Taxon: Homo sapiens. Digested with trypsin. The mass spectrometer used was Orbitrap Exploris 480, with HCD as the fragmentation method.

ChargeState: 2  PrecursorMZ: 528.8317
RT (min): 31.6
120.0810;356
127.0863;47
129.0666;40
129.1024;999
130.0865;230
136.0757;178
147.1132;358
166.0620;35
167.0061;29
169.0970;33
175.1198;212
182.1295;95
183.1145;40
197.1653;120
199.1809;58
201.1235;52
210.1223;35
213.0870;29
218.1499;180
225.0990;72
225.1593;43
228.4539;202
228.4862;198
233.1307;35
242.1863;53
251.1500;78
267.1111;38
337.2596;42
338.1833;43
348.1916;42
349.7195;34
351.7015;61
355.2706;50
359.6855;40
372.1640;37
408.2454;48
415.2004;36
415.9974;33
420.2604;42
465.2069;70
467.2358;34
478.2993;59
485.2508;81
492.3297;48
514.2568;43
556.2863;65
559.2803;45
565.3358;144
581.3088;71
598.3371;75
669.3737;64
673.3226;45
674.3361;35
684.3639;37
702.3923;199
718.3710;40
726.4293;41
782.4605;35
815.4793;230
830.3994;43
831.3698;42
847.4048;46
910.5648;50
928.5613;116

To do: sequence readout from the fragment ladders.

A neutral mass of 1055.649 Da follows from the precursor at m/z 528.8317 with charge 2+.

y ions, from the C-terminus, starting at water plus a proton (19.018):
y1 147.1132: +128.0954 = K
y2 218.1499: +71.0367 = A
y4 478.2993: +260.1494 = possibly F + L/I
y5 565.3358: +87.0365 = S
y6 702.3923: +137.0565 = H
y7 815.4793: +113.0870 = L/I
y8 928.5613: +113.0820 = L/I
From the final y ion to the full peptide (MH+): 128.09 = K

b ions, from the N-terminus, starting at a proton (1.007):
b2 242.1863: +241.1790 = possibly K + L/I
b3 355.2706: +113.0843 = L/I
b4 492.3297: +137.0591 = H
b6 726.4293: +234.0996 = possibly A + Y, or F + S, or H + P
(MH+ - H2O) less the final b ion: 312.22 = maybe R + R

The complement of y 478.2993 lies 147.07 from b 726.4293: F
The complement of y 218.1499 lies 113.08 from b 726.4293: L/I

The matched peptide is KLLHSFLAK, calculated mass 1055.649 Da. The mass differences alone cannot distinguish L from I.

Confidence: 0.99
Explained peaks: y1+ (147.1132), y2+ (218.1499), y4+ (478.2993), y5+ (565.3358), y6+ (702.3923), y6++ (351.7015), y7+ (815.4793), y7++ (408.2454), y8+ (928.5613), b2+ (242.1863), b3+ (355.2706), b4+ (492.3297), b6+ (726.4293), b7++ (420.2604), y1-H2O+ (129.1024), y1-NH3+ (130.0865), y2-NH3+ (201.1235), b2-NH3+ (225.1593), b3-H2O+ (337.2596), int LHS (338.1833), int SFL (348.1916), int HSF (372.1640), int LHSF (485.2508), imm F (120.0810)